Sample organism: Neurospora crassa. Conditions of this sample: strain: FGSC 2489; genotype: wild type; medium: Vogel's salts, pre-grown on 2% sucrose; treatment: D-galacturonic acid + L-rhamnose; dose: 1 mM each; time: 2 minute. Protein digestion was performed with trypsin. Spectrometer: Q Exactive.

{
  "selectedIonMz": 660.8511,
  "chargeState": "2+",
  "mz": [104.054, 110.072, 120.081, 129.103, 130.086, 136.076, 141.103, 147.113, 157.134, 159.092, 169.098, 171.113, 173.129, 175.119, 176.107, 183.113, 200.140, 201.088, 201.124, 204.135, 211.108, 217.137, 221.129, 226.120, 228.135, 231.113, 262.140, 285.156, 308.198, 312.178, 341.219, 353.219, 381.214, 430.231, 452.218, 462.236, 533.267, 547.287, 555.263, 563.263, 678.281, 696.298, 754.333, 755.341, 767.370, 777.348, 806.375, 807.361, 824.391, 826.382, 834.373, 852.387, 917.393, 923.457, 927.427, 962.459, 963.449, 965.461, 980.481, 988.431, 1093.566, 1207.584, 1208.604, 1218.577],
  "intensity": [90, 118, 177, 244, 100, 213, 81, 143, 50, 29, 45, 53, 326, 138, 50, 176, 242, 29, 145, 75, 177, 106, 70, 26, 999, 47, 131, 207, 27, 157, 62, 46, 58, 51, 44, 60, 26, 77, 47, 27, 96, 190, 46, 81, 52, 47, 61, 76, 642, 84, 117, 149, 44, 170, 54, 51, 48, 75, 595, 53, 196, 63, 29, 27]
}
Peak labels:
147.11	y1
262.14	y2
533.27	y4
767.37	y6
824.39	y7
923.46	y8
462.24	y8^2
980.48	y9
1093.57	y10
547.29	y10^2
228.14	b2
341.22	b3
129.10	y1-18
130.09	y1-17
806.38	y7-18
807.36	y7-17
963.45	y9-17
211.11	b2-17
381.21	b4-17
200.14	a2
171.11	internal LG
285.16	internal NLG
136.08	Imm-Y
Likeliest peptide: INLGVGAYRDDK
Match confidence: very high, 99%
PTMs: none | Elemental formula: C57H93N17O19 | Precursor error: +3.2 ppm | Explained intensity: 58% | Species: Neurospora crassa | Neutral mass: 1319.688 Da